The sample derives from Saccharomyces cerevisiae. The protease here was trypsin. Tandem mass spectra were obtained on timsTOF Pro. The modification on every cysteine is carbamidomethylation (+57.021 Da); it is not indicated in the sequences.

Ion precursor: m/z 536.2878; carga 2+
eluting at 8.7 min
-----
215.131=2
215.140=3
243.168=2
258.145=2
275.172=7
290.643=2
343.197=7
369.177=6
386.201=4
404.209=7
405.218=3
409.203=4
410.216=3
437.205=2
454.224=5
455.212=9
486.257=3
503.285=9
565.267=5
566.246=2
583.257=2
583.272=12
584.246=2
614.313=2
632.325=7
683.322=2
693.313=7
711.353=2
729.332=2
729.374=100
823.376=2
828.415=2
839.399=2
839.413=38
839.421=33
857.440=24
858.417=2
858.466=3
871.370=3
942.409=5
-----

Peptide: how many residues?
The peptide is 9 residues long.

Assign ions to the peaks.
b2 = 215.14, y2-NH3 = 258.15, y2 = 275.17, b3 = 343.20, y3-H2O = 386.20, y3 = 404.21, PEVE internal = 455.21, y4-NH3 = 486.26, y4 = 503.29, PEVEQ internal = 583.27, y5-H2O = 614.31, y5 = 632.33, y6 = 729.37, y7-H2O = 839.42, y7 = 857.44

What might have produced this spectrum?
TIQPEVEQK [near certain, 99%]

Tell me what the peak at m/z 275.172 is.
Assignment for m/z 275.172: y2, i.e. the last 2 residues (QK), charge 1+.

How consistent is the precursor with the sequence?
The mass error is +0.2 ppm, as the calculated m/z is 536.2877.

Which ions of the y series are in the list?
y2, y3, y4, y5, y6 and y7.

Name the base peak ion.
The signal at m/z 729.374 corresponds to y6, namely the last 6 residues (PEVEQK), charge 1+.